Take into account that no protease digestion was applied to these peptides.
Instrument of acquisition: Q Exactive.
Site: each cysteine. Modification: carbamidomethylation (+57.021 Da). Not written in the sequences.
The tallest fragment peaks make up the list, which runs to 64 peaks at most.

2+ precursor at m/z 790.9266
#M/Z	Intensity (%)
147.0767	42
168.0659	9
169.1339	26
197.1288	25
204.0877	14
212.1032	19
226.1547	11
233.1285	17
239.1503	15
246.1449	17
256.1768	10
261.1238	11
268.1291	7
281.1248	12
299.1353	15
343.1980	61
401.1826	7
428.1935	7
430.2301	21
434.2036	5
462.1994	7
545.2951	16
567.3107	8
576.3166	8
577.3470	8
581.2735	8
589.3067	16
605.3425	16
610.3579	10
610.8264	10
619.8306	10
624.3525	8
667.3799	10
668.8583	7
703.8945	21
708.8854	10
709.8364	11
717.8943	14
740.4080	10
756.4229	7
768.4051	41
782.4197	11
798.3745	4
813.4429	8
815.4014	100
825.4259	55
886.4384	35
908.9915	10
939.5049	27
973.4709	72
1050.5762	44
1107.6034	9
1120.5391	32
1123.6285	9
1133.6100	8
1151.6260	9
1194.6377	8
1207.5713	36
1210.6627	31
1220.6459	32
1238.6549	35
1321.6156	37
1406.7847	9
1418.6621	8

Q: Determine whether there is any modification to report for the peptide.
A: None to report.

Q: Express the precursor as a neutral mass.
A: 1579.839 Da; that is (m/z − 1.00728) times 2.

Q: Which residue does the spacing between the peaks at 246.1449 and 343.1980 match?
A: The interval measures 97.0531 and matches proline (P), residue mass 97.0528.

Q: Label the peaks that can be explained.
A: 147.0767: y1 +Q | 246.1449: y2 +V | 343.1980: y3 +P | 430.2301: y4 +S | 756.4229: y7 +PKT | 813.4429: y8 +G | 256.1768: b2 +VR | 605.3425: b5 +VSY | 768.4051: b6 +Y | 825.4259: b7 +G | 1050.5762: b9 +PK | 1151.6260: b10 +T | 576.3166: b10++ | 1238.6549: b11 +S | 619.8306: b11++ | 717.8943: b13++ +PV | 239.1503: b2-NH3 | 1133.6100: b10-H2O | 567.3107: b10-H2O++ | 1220.6459: b11-H2O | 610.8264: b11-H2O++ | 708.8854: b13-H2O++ | 577.3470: a5 | 740.4080: a6 | 1123.6285: a10 | 1210.6627: a11 | 782.4197: prec-NH3++ | 610.3579: internal PKTSPV

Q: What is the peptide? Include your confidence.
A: VRVSYYGPKTSPVQ
Conf.: 99%

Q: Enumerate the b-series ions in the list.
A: b2, b5, b6, b7, b9, b10, b11 and b13.

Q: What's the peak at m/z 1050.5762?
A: The peak at m/z 1050.5762 comes from b9, that is, the first 9 residues (VRVSYYGPK), charge 1+.

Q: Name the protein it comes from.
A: Protein-arginine deiminase type-4 (Padi4, Q9Z183, Mus musculus), residues 92 to 105.